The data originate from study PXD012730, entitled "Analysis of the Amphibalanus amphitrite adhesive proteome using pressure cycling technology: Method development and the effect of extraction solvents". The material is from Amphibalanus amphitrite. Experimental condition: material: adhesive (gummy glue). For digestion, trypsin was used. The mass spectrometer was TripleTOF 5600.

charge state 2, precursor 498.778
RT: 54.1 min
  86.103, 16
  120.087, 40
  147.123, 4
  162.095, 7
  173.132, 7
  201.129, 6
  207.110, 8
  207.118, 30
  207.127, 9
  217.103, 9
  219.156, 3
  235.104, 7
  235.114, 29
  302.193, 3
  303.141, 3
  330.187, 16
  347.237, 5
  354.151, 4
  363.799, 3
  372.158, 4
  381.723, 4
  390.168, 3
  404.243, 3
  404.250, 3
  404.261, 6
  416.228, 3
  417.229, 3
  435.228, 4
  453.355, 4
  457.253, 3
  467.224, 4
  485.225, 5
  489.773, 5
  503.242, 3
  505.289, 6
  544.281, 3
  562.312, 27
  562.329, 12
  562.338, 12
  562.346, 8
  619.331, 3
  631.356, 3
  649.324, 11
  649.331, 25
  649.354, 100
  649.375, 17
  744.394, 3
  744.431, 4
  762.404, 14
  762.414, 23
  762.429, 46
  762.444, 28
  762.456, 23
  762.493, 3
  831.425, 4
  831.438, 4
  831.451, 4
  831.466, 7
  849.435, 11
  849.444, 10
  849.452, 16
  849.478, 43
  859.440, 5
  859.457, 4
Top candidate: FSLSGTGSIK
How sure: almost certain, 99%
Close rivals: none
Formula: C44H73N11O15 | Explained intensity: 40% | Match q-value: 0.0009 | Protein match: Apolipophorin (APLP_1, A0A6A4WKX6) | Observed mass: 995.541 Da
Explained peaks: y3 (347.237), y4 (404.250), y5 (505.289), y6 (562.312), y7 (649.354), y8 (762.429), y8++ (381.723), y9 (849.478), b2 (235.104), b4 (435.228), y7-H2O (631.356), y8-H2O (744.431), y9-H2O (831.451), y9-H2O++ (416.228), b2-H2O (217.103), b3-H2O (330.187), b4-H2O (417.229), a2 (207.110), precursor-H2O++ (489.773)